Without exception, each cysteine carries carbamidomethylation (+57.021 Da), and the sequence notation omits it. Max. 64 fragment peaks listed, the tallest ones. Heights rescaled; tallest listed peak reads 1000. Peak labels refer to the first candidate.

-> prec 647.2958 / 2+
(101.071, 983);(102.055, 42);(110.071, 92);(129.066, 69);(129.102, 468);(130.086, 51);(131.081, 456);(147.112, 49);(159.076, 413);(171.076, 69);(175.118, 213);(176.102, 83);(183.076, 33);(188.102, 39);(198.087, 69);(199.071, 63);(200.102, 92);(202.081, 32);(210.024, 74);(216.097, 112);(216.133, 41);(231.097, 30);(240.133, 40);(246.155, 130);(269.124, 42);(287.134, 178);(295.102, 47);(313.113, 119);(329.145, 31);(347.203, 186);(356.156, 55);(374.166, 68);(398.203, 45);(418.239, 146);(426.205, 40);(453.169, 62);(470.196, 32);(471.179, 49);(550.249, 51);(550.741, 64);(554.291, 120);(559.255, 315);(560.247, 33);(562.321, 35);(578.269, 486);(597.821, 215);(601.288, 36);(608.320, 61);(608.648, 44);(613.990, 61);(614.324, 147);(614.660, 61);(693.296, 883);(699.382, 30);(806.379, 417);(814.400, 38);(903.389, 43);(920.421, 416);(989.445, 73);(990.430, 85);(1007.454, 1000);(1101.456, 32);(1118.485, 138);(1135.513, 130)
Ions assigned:
* 175.118 = y1 +R
* 246.155 = y2 +A
* 347.203 = y3 +T
* 418.239 = y4 +A
* 578.269 = y5 +C
* 693.296 = y6 +D
* 806.379 = y7 +L
* 920.421 = y8 +N
* 1007.454 = y9 +S
* 1135.513 = y10 +Q
* 159.076 = b2 +SA
* 287.134 = b3 +Q
* 374.166 = b4 +S
* 601.288 = b6 +NL
* 903.389 = y8-NH3
* 989.445 = y9-H2O
* 990.430 = y9-NH3
* 1118.485 = y10-NH3
* 559.255 = y10-H2O^2+
* 269.124 = b3-H2O
* 356.156 = b4-H2O
* 470.196 = b5-H2O
* 471.179 = b5-NH3
* 1101.456 = b11-H2O
* 131.081 = a2
* 188.102 = int(QS-CO)
* 198.087 = int(QS-H2O)
* 200.102 = int(AQ)
* 202.081 = int(SN)
* 216.097 = int(QS)
* 101.071 = Q immonium
First choice: SAQSNLDCATAR (0.99)
Modified residues: only the fixed ones
Error: -0.7 ppm
Share of listed intensity explained: 75%
Backbone bonds with an ion: 10 of 11
Neutral mass: 1292.577 Da

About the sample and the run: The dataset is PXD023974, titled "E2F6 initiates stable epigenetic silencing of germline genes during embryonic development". Source species: Mus musculus. Experimental condition: strain: E14TG2a embryonic stem cells; material: nuclear extract; genotype: control (no tagged E2F6); treatment: anti-HA immunoprecipitation. Instrument = Q Exactive Plus.